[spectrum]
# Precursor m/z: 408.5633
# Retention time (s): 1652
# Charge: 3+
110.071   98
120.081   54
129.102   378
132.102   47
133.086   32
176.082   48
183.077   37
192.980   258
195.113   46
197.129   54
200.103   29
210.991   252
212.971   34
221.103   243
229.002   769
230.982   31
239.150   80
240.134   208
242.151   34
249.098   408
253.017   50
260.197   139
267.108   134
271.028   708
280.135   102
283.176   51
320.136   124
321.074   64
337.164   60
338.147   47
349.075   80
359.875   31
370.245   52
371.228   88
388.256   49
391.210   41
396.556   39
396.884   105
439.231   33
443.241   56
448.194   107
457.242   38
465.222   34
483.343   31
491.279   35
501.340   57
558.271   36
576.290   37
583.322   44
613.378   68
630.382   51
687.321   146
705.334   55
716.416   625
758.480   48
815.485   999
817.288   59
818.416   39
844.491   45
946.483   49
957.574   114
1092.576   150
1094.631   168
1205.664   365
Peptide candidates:
1) EHAQKELQKL (0.99)
PTMs: none | Calculated mass: 1222.6670 Da | Precursor error: +0.9 ppm | Matched intensity: 25% | Bonds covered: 9 of 9 | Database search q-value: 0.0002 | Order taken from the database: none
Fragment matches: 110.071 (H immonium) | 132.102 (y1) | 249.098 (b2-H2O) | 260.197 (y2) | 267.108 (b2) | 320.136 (b3-H2O) | 337.164 (HAQ internal) | 338.147 (b3) | 370.245 (y3-H2O) | 371.228 (y3-NH3) | 388.256 (y3) | 448.194 (b4-H2O) | 457.242 (AQKE internal) | 501.340 (y4) | 576.290 (b5-H2O) | 630.382 (y5) | 705.334 (b6-H2O) | 758.480 (y6) | 818.416 (b7-H2O) | 946.483 (b8-H2O) | 957.574 (y8) | 1092.576 (b9) | 1094.631 (y9)

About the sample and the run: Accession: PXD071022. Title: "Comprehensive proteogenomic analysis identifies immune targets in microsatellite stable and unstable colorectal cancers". The specimen is from Homo sapiens. Experimental condition: material: primary tumor tissue (colon); clinical group: colorectal adenocarcinoma; extract: HLA class I peptides (W6/32 immunoprecipitation). Peptides analyzed as is, no protease digest. MS instrument: Orbitrap Ascend.